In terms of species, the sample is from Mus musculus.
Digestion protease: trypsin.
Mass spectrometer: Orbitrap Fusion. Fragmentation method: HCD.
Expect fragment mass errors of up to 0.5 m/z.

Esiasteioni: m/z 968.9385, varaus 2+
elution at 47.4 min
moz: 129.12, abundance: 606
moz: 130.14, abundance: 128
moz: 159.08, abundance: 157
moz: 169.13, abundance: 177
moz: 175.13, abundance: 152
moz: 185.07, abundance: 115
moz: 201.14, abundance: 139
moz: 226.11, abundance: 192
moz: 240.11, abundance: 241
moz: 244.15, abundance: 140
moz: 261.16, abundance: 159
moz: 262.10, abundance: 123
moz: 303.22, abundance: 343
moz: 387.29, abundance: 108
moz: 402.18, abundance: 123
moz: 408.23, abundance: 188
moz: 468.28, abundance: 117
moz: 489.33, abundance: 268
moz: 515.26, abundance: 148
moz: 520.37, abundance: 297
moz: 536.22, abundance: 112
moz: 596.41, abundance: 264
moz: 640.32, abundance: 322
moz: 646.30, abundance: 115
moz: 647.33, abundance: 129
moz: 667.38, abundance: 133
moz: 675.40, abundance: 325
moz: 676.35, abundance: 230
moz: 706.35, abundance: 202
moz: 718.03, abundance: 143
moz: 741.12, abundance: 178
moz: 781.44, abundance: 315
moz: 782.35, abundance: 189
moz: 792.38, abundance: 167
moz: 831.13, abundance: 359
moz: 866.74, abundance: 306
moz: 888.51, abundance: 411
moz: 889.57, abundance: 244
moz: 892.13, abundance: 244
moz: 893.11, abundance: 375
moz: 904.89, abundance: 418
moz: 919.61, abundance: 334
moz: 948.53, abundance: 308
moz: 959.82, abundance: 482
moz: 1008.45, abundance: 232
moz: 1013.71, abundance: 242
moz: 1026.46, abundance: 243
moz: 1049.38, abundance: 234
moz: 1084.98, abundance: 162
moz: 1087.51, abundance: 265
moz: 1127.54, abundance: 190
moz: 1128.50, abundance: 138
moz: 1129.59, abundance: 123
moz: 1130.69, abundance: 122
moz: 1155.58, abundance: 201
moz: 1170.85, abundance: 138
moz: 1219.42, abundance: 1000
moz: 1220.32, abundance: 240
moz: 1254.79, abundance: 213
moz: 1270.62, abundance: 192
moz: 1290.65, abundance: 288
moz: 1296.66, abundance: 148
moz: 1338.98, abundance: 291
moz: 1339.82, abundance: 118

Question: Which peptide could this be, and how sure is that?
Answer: FEKDFDFESANAQFNK
Est. probability: 99%

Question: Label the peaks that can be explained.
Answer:
ion	m/z
y1-H2O	129.12
y2-NH3	244.15
y2	261.16
b3-H2O	387.29
y3	408.23
b4	520.37
y4	536.22
b5	667.38
y7	792.38
y14++	831.13
precursor-H2O++	959.82
y9	1008.45
b9-H2O	1127.54
y10	1155.58
y11	1270.62

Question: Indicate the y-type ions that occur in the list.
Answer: y2, y3, y4, y7, y9, y10, y11 and y14.

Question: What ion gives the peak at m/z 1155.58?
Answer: The signal at m/z 1155.58 is annotated y10: the last 10 residues (FESANAQFNK), charge 1+.

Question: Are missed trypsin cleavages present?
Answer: 1, located after K3.

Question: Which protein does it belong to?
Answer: Protein LSM14 homolog A (Lsm14a, Q8K2F8), residues 291 to 306.